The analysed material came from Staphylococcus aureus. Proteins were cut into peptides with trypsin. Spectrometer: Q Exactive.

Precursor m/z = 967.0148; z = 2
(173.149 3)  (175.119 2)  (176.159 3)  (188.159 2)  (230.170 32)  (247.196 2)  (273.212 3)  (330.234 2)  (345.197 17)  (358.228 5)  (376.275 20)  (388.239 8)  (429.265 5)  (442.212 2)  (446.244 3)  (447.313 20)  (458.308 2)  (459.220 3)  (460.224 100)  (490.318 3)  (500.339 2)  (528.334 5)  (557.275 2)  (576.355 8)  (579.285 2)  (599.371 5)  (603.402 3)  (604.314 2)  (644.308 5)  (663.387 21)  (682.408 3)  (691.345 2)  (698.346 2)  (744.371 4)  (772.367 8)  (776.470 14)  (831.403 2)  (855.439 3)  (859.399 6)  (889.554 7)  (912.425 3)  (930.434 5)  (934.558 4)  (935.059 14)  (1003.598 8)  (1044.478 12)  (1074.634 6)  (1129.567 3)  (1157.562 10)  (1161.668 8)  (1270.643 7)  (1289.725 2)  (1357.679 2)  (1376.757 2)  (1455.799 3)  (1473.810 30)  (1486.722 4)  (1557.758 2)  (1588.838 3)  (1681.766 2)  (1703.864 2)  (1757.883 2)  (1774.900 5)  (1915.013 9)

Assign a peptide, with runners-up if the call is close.
(+229.16)-DDPSQSANLLSEAK(+229.16) [very strong]

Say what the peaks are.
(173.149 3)[?]  (175.119 2)[?]  (176.159 3)[?]  (188.159 2)[?]  (230.170 32)[whole tag]  (247.196 2)[?]  (273.212 3)[?]  (330.234 2)[?]  (345.197 17)[b1]  (358.228 5)[?]  (376.275 20)[y1]  (388.239 8)[?]  (429.265 5)[?]  (442.212 2)[b2-H2O]  (446.244 3)[?]  (447.313 20)[y2]  (458.308 2)[?]  (459.220 3)[?]  (460.224 100)[b2]  (490.318 3)[?]  (500.339 2)[?]  (528.334 5)[?]  (557.275 2)[b3]  (576.355 8)[y3]  (579.285 2)[?]  (599.371 5)[?]  (603.402 3)[?]  (604.314 2)[?]  (644.308 5)[b4]  (663.387 21)[y4]  (682.408 3)[?]  (691.345 2)[?]  (698.346 2)[?]  (744.371 4)[a5]  (772.367 8)[b5]  (776.470 14)[y5]  (831.403 2)[a6]  (855.439 3)[?]  (859.399 6)[b6]  (889.554 7)[y6]  (912.425 3)[b7-H2O]  (930.434 5)[b7]  (934.558 4)[?]  (935.059 14)[?]  (1003.598 8)[y7]  (1044.478 12)[b8]  (1074.634 6)[y8]  (1129.567 3)[a9]  (1157.562 10)[b9]  (1161.668 8)[y9]  (1270.643 7)[b10]  (1289.725 2)[y10]  (1357.679 2)[b11]  (1376.757 2)[y11]  (1455.799 3)[y12-H2O]  (1473.810 30)[y12]  (1486.722 4)[b12]  (1557.758 2)[b13]  (1588.838 3)[y13]  (1681.766 2)[?]  (1703.864 2)[?]  (1757.883 2)[?]  (1774.900 5)[?]  (1915.013 9)[?]